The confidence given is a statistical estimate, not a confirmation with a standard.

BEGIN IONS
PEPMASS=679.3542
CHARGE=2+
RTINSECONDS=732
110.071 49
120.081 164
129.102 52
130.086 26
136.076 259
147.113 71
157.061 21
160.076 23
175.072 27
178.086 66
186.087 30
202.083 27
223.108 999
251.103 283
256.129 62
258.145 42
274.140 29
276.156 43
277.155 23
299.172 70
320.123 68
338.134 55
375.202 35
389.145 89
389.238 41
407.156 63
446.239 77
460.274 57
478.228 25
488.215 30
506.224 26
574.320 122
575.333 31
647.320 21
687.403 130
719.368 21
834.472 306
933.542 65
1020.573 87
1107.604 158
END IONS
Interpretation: SYSSVFINALEK
Confidence: firm
PTMs: none
Calculated mass: 1356.6925 Da
Precursor error: +1.0 ppm
Intensity explained: 90%
Bonds covered: 10 of 11
Precursor neutral mass: 1356.694 Da
Peak assignments:
y(1): 147.113
y(2): 276.156
y(3): 389.238
y(4): 460.274
y(5): 574.320
y(6): 687.403
y(7): 834.472
y(8): 933.542
y(9): 1020.573
y(10): 1107.604
b(2): 251.103
b(3): 338.134
y(1)-H2O: 129.102
y(1)-NH3: 130.086
y(2)-H2O: 258.145
b(3)-H2O: 320.123
b(4)-H2O: 407.156
b(5)-H2O: 506.224
a(2): 223.108
internal-SS-H2O: 157.061
internal-SS: 175.072
internal-NA: 186.087
internal-SSV-H2O: 256.129
internal-SSV: 274.140
internal-INA: 299.172
internal-FIN: 375.202
internal-FINA: 446.239
imm F: 120.081
imm Y: 136.076
y(5) isotope: 575.333

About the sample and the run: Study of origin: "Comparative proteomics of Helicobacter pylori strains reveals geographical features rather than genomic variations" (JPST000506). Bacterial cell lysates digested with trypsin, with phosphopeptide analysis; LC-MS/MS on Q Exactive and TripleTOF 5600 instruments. Digestion of the proteins employed trypsin.